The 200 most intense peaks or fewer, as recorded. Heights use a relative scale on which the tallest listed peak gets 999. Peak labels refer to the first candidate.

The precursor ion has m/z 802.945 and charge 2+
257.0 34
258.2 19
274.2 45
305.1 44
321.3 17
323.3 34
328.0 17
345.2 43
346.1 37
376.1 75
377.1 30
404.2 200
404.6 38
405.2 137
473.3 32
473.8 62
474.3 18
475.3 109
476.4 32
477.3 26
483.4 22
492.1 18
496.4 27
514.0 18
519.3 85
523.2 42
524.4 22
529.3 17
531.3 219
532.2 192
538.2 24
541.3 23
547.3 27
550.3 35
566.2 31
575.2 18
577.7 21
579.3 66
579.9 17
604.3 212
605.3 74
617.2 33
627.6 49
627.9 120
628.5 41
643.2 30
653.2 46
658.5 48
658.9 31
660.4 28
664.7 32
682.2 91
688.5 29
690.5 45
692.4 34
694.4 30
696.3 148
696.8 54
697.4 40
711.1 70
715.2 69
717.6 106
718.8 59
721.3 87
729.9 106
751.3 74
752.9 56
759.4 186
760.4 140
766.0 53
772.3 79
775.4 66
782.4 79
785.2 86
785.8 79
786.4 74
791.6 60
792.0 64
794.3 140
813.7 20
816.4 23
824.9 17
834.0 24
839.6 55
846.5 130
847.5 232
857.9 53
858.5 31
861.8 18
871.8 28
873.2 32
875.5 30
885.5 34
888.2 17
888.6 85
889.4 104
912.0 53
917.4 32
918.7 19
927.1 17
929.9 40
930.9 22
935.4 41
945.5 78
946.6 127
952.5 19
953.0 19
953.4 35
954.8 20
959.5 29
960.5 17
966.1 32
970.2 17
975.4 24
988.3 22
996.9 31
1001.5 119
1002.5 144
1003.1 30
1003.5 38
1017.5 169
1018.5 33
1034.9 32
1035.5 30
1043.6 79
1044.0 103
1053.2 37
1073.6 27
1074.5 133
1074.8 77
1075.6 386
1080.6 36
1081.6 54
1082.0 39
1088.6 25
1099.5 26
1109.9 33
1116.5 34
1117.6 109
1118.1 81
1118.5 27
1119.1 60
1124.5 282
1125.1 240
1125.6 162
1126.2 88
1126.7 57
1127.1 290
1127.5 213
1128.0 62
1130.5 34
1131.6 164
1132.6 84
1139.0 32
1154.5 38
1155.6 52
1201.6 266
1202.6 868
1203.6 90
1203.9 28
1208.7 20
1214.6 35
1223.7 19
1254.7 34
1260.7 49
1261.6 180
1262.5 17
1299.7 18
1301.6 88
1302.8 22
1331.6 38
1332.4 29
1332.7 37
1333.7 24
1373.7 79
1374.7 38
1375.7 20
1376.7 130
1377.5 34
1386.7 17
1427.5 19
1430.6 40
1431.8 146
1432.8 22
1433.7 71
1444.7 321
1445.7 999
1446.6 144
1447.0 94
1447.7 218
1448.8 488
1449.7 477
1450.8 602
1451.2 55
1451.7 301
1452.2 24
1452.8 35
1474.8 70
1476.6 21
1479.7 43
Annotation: 274.2: y2 +VR; 345.2: y3 +A; 531.3: y5 +GE; 759.4: y7 +VE; 1001.5: y9 +IE; 1130.5: y10 +E; 1201.6: y11 +A; 404.2: b1 +(+304.21)-V; 475.3: b2 +A; 604.3: b3 +E; 846.5: b5 +IE; 945.5: b6 +V; 1074.5: b7 +E; 1131.6: b8 +G; 1260.7: b9 +E; 1331.6: b10 +A; 643.2: y6-17; 476.4: b2 iso1; 605.3: b3 iso1; 1132.6: b8 iso1; 1332.4: b10 iso1
ID: (+304.21)-VAEIEVEGEAVR (confidence 90%)
Monoisotopic mass: 1603.8742 Da
Share of listed intensity explained: 14%
Backbone bonds with an ion: 9 of 11
Residues whose order the peaks leave open: I4-E5, V11-R12

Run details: The biological material was derived from Streptomyces formicae. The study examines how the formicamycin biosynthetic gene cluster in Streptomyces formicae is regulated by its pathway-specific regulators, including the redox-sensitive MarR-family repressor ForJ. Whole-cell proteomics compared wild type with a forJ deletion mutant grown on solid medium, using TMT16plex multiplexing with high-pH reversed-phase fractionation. Sample conditions: material: whole-cell biomass; medium: SFM agar; time: 5 days growth. enzyme=trypsin. The measurements used Orbitrap Eclipse as the mass spectrometer and CID for fragmentation. Low-resolution MS/MS; allow 0.5 m/z on fragment masses.